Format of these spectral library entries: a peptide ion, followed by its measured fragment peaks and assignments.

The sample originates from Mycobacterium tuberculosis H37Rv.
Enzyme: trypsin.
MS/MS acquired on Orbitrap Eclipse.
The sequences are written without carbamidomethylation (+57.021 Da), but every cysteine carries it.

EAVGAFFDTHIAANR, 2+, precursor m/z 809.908
110.07,17(imm. H) 120.08,24(imm. F)
127.09,13 129.07,10
129.10,33 136.08,21
143.12,13 147.11,9
155.08,18 166.09,10
169.13,16 171.11,14
173.09,27(a2) 173.13,11
175.12,78(y1) 181.67,15
197.13,18 199.11,12
199.18,22 201.09,23(b2)
213.09,11 215.14,24
216.10,46 226.12,11
227.10,15 227.17,16
228.13,13(AVG internal) 233.13,13
235.14,12 243.14,10
247.11,11 254.15,10
256.09,9 282.14,13(b3-H2O)
308.16,12 311.17,11
312.16,12 316.15,9
326.17,32 329.14,10
329.18,26(a4) 330.19,77
337.20,16 339.17,13(b4-H2O)
341.18,16 357.18,10(b4)
360.20,16(y3) 362.22,14
365.19,17 397.21,19
400.22,16 431.24,29(y4)
452.26,13 457.26,10
502.24,29 519.27,88
544.32,17(y5) 580.31,11
586.37,17 587.28,13
615.33,10 632.34,14
651.35,15 676.36,12
677.36,13 681.38,12(y6)
733.31,17 745.38,15(y14^2+)
775.43,14 782.43,34(y7)
830.45,100 846.39,23
857.49,16 897.46,36(y8)
898.43,40 940.51,17
941.50,20 943.48,11
958.50,23 961.50,36
1032.47,33 1044.52,39(y9)
1046.55,9 1055.54,35
1056.56,22 1071.59,20
1090.54,29 1119.55,19
1141.56,14 1145.55,16
1149.59,13 1154.63,15
1155.62,14 1191.59,43(y10)
1203.61,10 1225.65,11
1226.68,14 1230.67,12
1262.64,13(y11) 1319.64,27(y12)
Conf.: probable, 90%

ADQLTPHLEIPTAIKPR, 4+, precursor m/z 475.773
110.07,32(imm. H) 115.09,8
120.08,29 129.10,24
130.09,6 133.06,9
136.08,22 141.07,53
147.11,10 158.09,5(y1-NH3)
159.08,28(a2) 166.06,7
169.13,6 171.11,13(TP-CO internal)
175.12,25(y1) 181.10,8(TP-H2O internal)
181.66,14 187.07,27(b2)
187.14,7(LT-CO internal) 197.13,15(LT-H2O internal)
199.11,7(TP internal) 201.12,6
207.12,6(PH-CO internal) 214.16,7(QL-CO internal)
215.14,12(LT internal) 216.10,9(DQ-CO internal)
218.15,13 221.13,13
223.16,6(HL-CO internal) 224.14,5
233.16,7 235.12,35(PH internal)
242.15,8(QL internal) 243.13,8(LE internal)
244.09,18(DQ internal) 251.15,12(HL internal)
255.15,6(y2-NH3) 261.16,8
272.17,28(y2) 280.15,8
292.70,8(y5^2+) 315.13,6(b3)
348.21,13 362.18,6
391.75,60(y7^2+) 400.27,26(y3)
401.22,20 419.59,13
421.26,11 424.75,8
425.00,7 425.59,27(y11^3+)
448.29,6(y8^2+) 449.25,5(LTPH internal)
451.94,7 457.28,14
457.94,24(y12^3+) 458.27,44
459.27,7 491.63,9(y13^3+)
493.28,14(HLEI internal) 513.35,43(y4)
516.32,8 521.29,9
532.28,7 536.28,10
560.28,9 562.33,10
566.34,9 569.35,9(y10^2+)
578.30,11 584.39,50(y5)
590.33,20(PHLEI internal) 629.40,7
635.36,9 637.89,16(y11^2+)
654.87,7 673.37,10
677.41,5(y12-H2O^2+) 685.44,49(y6)
686.43,24 686.91,18
691.38,15 692.40,6
695.42,9 701.44,17
734.42,9 764.48,11(y7-H2O)
765.47,8(y7-NH3) 777.41,6
782.49,100(y7) 801.43,8
802.41,26 817.48,5
895.57,12(y8) 904.53,15
915.50,17 916.49,8
1024.62,19(y9) 1137.70,15(y10)
Conf.: confident, 99%

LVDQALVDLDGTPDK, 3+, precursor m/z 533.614
113.06,4 116.85,4
118.57,4 119.05,11
120.08,15 121.71,5
123.08,7 124.08,8
129.10,14(y1-H2O) 130.09,5(y1-NH3)
131.08,5 133.06,6
133.09,36 136.08,19
138.03,7 142.02,5
145.10,6 147.11,13(y1)
160.04,8 177.11,14
181.66,21 185.16,22(a2)
187.14,7 201.12,33(DL-CO internal)
213.09,11(PD internal) 213.11,8
213.16,16(b2) 215.10,13(VD internal)
221.08,22 229.12,7(DL internal)
244.09,15(DQ internal) 262.14,12(y2)
293.50,6 298.14,7
315.13,25(DQA internal) 321.18,8
328.19,9(b3) 330.19,24
341.18,13(y3-H2O) 344.15,7(DLD internal)
345.10,8 345.16,24
346.08,8 359.19,100(y3)
387.20,15 397.18,8
414.20,11(VDQA internal) 428.22,30(DQAL internal)
456.25,9(b4) 487.06,6
488.20,7 489.24,8
499.26,22(y5-H2O) 509.28,7(b5-H2O)
510.26,11(b5-NH3) 515.26,7
516.25,13 517.26,56(y5)
527.28,78(b5) 541.30,19
595.36,7 603.26,7
612.38,10 614.28,16(y6-H2O)
622.36,9(b6-H2O) 632.29,83(y6)
640.37,29(b6) 642.30,11
745.37,26(y7) 842.40,20(y8-H2O)
854.46,8(b8) 860.40,65(y8)
959.47,25(y9) 1197.22,6
Conf.: confident, 99%

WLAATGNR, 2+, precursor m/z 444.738
110.07,2 115.09,1
116.07,1 120.08,2
129.07,2 129.10,3
130.07,2 130.09,1
136.08,1 141.07,1
143.12,2 145.06,1
147.11,2 149.03,1
149.04,27 155.08,1
157.13,2 158.09,2(y1-NH3)
159.09,6(imm. W) 167.06,4
169.13,1 170.06,4
171.11,2 173.13,2
175.12,8(y1) 181.67,1
185.16,2 187.09,1
197.13,2 200.14,3
201.12,1 210.03,2
213.09,1 215.14,1
223.06,5 225.04,9
227.16,1 242.15,1
255.15,8 272.18,11(a2)
283.14,2 300.17,1(b2)
324.99,8 330.19,15
341.02,92 343.00,5
346.18,2(y3) 355.07,2
359.03,100 363.21,1
391.23,1 426.26,2
427.25,1 429.09,7
430.21,1(y4-NH3) 433.25,1
447.23,2(y4) 488.29,3
518.27,6(y5) 519.27,1
576.30,4 589.31,27(y6)
603.34,2 615.37,7
647.33,11 702.39,9(y7)
718.38,3 732.39,2
757.40,1 775.39,7
831.46,2
Conf.: confident, 99%

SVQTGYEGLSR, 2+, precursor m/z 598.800
112.28,1 114.09,2
129.07,1 129.10,2
131.08,1 136.08,13(imm. Y)
140.07,2 141.10,1
145.10,3 155.08,1
159.11,85(a2) 169.10,1(b2-H2O)
175.12,10(y1) 181.65,4
181.67,3 184.11,3
185.09,7 187.11,20(b2)
193.10,3 195.08,1
202.12,3(QT-CO internal) 204.14,2
212.10,7(QT-H2O internal) 213.09,6
215.14,2 226.12,2
228.14,4(VQ internal) 228.17,1
230.11,8(QT internal) 245.13,2(y2-NH3)
249.40,1 252.10,1
256.13,1 262.15,10(y2)
270.15,1 280.13,1
290.46,1 293.11,3(YE internal)
297.16,1(b3-H2O) 303.18,8
304.18,2 315.17,11(b3)
330.19,15 343.20,7
350.14,3(GYE internal) 357.18,2
362.69,2(y6^2+) 371.20,2
375.24,4(y3) 387.17,5
398.21,3(b4-H2O) 399.19,1(b4-NH3)
405.18,10 414.24,2
415.16,2 416.22,3(b4)
432.26,43(y4) 432.32,2
433.17,5 437.22,2
455.22,2(b5-H2O) 479.73,2
487.74,17 488.73,2
496.75,65(y9-H2O^2+) 505.75,3(y9^2+)
506.26,2 511.19,2
537.77,2 538.26,2
543.29,5(y5-H2O) 546.28,2(y10-H2O^2+)
561.20,2 561.30,31(y5)
562.21,2 572.28,2
581.28,3 589.79,5(parent-H2O^2+)
590.28,3 621.30,2
694.33,3 724.36,20(y6)
751.35,8 763.37,2(y7-H2O)
781.22,2 781.39,73(y7)
781.51,2 838.41,2
864.42,6(y8-H2O) 882.23,2
882.43,100(y8) 953.43,2
954.45,2 975.45,6
978.48,2 992.48,12(y9-H2O)
993.47,27(y9-NH3) 996.37,2
1010.49,54(y9) 1011.27,2
Conf.: confident, 99%

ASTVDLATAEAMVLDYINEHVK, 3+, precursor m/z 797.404
110.07,7(imm. H) 113.07,8
119.05,13 120.08,14
123.12,14 129.10,6(y1-H2O)
131.08,7(a2) 136.08,17(imm. Y)
145.10,9(AT-CO internal) 147.11,9(y1)
155.08,7(AT-H2O internal) 155.12,14
159.08,8(b2) 173.09,21(AT internal)
173.13,38(TV-CO internal) 175.12,8
181.67,18 183.11,8(TV-H2O internal)
183.15,9 185.13,7(LA internal)
201.09,17(AE internal) 201.12,36(TV internal)
211.14,6 213.09,9
215.14,7 224.10,43
226.12,12 229.12,21(DL internal)
237.13,8(HV internal) 242.11,63(b3-H2O)
246.18,7(y2) 252.13,7
260.13,6(b3) 270.15,9
272.13,21(AEA internal) 284.12,12(TAE-H2O internal)
295.17,6 298.14,17(TVD-H2O internal)
300.16,18(DLA internal) 302.14,16(TAE internal)
313.19,8 316.15,26(TVD internal)
328.19,12(VDL internal) 339.20,7
341.18,19(b4-H2O) 355.16,8
371.24,8 373.17,22(ATAE internal)
381.15,9(NEH internal) 383.19,15
383.24,29(y3) 401.20,9(DLAT internal)
402.14,14 403.19,9
424.18,7 444.21,10
454.23,15 456.21,10(b5-H2O)
466.23,8 472.24,7
512.28,16(y4) 513.28,6
524.25,12 537.27,9
551.28,10 566.30,10
569.30,8(b6-H2O) 575.25,7
583.31,9 601.28,7
609.31,7(y5-NH3) 626.33,39(y5)
629.31,6 654.32,10
657.30,7 672.33,14
739.41,25(y6) 753.35,9
756.37,6 769.39,9
772.34,8 799.50,6
854.42,7 871.40,9
876.46,8 885.42,17
886.42,6 902.47,57(y7)
923.44,7 956.48,8
984.48,21 1008.62,12
1009.64,7 1017.50,80(y8)
1113.57,8 1115.52,8
1130.58,100(y9) 1229.65,52(y10)
1360.69,31(y11) 1431.73,22(y12)
Conf.: confident, 99%